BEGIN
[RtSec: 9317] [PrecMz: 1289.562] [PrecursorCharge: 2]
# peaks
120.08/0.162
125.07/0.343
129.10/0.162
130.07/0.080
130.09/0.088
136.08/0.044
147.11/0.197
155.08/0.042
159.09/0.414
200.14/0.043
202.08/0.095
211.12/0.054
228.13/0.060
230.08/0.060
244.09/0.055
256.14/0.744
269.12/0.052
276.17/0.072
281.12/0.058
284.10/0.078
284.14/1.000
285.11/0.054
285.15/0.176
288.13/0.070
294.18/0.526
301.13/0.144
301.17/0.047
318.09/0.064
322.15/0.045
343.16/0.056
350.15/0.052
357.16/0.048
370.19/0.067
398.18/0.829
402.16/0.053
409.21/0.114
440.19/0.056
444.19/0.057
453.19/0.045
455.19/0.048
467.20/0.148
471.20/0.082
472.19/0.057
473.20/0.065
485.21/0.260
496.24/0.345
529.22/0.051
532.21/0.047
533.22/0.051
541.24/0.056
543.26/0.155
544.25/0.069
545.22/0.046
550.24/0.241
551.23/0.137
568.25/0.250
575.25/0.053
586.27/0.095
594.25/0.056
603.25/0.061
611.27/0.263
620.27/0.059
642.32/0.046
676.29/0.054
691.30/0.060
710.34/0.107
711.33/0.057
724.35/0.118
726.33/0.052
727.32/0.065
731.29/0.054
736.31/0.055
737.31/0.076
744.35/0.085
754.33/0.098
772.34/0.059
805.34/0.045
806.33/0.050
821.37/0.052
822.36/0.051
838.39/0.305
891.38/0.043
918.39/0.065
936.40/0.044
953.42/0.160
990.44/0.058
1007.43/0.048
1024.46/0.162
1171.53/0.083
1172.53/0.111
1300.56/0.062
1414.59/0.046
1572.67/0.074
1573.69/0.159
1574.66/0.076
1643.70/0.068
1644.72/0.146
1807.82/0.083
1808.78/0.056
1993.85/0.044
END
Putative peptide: PWNSTWYAGTNEFADNLDSDFK
Posterior probability: 99%
Next best: nothing close
Chemical formula: C117H156N28O39
Matched intensity: 67%
Backbone bonds with an ion: 18 of 21
From protein: Small ribosomal subunit protein uS3 (rpsC, B4F1J0)
Measured neutral mass: 2577.109 Da
Marked peaks: {"147.11": "y1+ +K", "294.18": "y2+ +F", "409.21": "y3+ +D", "496.24": "y4+ +S", "611.27": "y5+ +D", "724.35": "y6+ +L", "838.39": "y7+ +N", "953.42": "y8+ +D", "1024.46": "y9+ +A", "1171.53": "y10+ +F", "1300.56": "y11+ +E", "1572.67": "y14+ +GTN", "1643.70": "y15+ +A", "822.36": "y15++", "284.14": "b2+ +PW", "398.18": "b3+ +N", "485.21": "b4+ +S", "586.27": "b5+ +T", "772.34": "b6+ +W", "129.10": "y1-H2O+", "130.09": "y1-NH3+", "276.17": "y2-H2O+", "821.37": "y7-NH3+", "936.40": "y8-NH3+", "1007.43": "y9-NH3+", "467.20": "b4-H2O+", "568.25": "b5-H2O+", "754.33": "b6-H2O+", "256.14": "a2+", "370.19": "a3+", "744.35": "a6+", "200.14": "int(NL-CO)", "202.08": "int(NS)", "228.13": "int(NL)", "230.08": "int(DN)", "244.09": "int(NE)", "288.13": "int(TW)", "301.13": "int(WN)", "318.09": "int(DSD)", "322.15": "int(WY-CO)", "343.16": "int(DNL)", "350.15": "int(WY)", "402.16": "int(GTNE)", "120.08": "Imm-F", "136.08": "Imm-Y", "159.09": "Imm-W", "1172.53": "y10+ 13C"}

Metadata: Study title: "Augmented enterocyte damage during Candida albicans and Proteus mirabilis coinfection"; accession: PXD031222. Species listed for the study: Candida albicans and Proteus mirabilis HI4320. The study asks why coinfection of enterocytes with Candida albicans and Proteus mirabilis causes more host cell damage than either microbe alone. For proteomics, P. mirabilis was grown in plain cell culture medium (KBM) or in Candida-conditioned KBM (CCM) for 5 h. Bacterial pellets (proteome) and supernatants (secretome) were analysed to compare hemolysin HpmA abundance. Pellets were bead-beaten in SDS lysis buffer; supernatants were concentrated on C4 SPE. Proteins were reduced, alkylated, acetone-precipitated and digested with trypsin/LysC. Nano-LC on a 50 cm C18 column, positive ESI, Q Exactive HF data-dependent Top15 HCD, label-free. Sample conditions: strain: HI4320; medium: KBM cell culture medium; treatment: none (unconditioned medium); time: 5 h. Proteolysis was carried out with trypsin. Data acquired on Q Exactive HF.